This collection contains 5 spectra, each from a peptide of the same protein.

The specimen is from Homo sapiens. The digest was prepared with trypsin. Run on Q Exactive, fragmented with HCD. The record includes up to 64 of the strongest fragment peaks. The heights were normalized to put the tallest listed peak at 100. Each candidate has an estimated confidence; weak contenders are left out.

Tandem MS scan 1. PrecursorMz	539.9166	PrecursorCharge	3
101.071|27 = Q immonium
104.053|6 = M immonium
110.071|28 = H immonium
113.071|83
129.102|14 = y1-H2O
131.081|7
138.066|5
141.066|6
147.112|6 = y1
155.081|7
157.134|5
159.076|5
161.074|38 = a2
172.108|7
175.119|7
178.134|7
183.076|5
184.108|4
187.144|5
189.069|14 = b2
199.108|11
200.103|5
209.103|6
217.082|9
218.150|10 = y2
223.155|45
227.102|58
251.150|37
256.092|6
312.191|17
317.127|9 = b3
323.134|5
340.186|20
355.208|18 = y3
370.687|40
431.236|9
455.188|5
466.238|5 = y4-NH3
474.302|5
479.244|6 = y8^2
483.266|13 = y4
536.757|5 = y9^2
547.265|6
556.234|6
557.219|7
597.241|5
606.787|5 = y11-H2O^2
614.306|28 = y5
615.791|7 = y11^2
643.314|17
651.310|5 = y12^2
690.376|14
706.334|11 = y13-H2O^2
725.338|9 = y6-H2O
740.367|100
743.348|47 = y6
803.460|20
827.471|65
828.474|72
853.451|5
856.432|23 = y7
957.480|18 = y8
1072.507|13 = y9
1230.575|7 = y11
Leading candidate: GMQAGTDTLEMQHAK
Match probability: 0.99

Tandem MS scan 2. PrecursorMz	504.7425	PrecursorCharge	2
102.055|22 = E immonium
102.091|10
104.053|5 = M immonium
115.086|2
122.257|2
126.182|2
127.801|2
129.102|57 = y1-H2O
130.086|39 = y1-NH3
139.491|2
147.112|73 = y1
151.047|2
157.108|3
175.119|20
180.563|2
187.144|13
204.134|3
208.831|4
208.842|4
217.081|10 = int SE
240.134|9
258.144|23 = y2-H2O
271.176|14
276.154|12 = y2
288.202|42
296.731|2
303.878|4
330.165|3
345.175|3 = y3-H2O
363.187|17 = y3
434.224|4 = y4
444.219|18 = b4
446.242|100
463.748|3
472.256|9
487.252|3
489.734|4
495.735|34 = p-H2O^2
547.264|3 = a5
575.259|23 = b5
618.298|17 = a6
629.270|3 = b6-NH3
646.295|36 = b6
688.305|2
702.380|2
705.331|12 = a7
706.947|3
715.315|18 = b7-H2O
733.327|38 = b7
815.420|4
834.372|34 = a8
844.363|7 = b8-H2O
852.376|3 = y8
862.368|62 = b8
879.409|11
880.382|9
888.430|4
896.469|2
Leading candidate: RASEMASEK
Match probability: 0.99

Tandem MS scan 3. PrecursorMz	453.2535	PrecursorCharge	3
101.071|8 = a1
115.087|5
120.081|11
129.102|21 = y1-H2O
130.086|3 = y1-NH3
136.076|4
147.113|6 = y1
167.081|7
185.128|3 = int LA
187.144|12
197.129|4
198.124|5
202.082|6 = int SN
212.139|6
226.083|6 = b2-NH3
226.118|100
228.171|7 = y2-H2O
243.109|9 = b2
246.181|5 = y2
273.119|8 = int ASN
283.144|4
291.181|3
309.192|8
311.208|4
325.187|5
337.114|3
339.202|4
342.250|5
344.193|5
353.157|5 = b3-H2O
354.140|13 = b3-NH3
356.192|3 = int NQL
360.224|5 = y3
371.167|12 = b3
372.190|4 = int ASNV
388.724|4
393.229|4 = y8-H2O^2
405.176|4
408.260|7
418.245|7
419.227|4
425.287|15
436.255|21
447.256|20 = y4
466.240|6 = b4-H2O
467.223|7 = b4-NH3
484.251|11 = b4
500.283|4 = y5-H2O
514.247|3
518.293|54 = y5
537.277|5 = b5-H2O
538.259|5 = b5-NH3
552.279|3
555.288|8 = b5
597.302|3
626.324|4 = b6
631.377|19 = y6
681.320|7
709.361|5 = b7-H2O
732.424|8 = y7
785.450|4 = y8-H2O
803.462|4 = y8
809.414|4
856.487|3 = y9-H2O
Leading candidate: QNQLAATLASNVK
Match probability: 0.99

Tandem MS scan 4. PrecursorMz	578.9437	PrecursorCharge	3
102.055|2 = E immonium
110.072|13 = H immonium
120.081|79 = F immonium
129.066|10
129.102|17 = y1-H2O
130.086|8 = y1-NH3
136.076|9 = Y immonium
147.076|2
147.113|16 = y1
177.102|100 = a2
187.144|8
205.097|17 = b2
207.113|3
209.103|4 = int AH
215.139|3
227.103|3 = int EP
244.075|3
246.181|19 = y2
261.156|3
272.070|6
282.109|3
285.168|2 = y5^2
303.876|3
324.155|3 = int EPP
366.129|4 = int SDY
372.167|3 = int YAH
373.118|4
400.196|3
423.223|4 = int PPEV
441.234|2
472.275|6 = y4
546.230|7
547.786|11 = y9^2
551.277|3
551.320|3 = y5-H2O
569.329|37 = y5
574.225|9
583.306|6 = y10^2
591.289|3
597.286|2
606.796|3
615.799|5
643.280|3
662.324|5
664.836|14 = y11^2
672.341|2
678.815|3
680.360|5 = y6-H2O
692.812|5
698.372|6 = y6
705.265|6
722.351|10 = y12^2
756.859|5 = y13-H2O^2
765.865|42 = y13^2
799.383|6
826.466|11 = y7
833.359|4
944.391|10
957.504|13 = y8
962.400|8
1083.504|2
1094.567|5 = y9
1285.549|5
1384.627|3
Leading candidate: GFSDYAHMKEPPEVK
Match probability: 0.99

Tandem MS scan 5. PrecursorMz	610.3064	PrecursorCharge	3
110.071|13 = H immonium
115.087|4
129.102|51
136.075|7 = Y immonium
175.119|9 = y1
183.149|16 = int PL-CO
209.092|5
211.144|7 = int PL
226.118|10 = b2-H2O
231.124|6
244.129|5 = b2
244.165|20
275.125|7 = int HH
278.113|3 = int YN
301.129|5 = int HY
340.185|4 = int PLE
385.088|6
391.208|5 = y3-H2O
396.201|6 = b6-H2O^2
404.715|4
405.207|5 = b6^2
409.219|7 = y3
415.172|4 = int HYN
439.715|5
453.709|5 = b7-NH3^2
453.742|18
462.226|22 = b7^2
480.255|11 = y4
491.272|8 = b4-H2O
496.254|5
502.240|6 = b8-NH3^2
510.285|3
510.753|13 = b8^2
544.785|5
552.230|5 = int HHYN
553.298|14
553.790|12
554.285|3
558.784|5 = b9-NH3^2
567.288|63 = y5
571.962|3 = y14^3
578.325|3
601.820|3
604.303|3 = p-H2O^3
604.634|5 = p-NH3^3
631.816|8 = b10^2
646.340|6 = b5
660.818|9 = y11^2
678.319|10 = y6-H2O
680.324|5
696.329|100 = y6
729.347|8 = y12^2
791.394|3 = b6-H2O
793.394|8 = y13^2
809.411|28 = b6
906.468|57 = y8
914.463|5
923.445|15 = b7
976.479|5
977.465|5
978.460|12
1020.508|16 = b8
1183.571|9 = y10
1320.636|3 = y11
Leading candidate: DKKHHYNPLESASFR
Match probability: 0.99

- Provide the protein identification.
  Nebulette (NEBL, O76041).

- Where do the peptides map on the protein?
  GFSDYAHMKEPPEVK (135-149), DKKHHYNPLESASFR (241-255), QNQLAATLASNVK (256-268), RASEMASEK (439-447), GMQAGTDTLEMQHAK (461-475).

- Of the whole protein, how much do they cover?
  They cover 7% of the protein, 67 of its 1014 residues.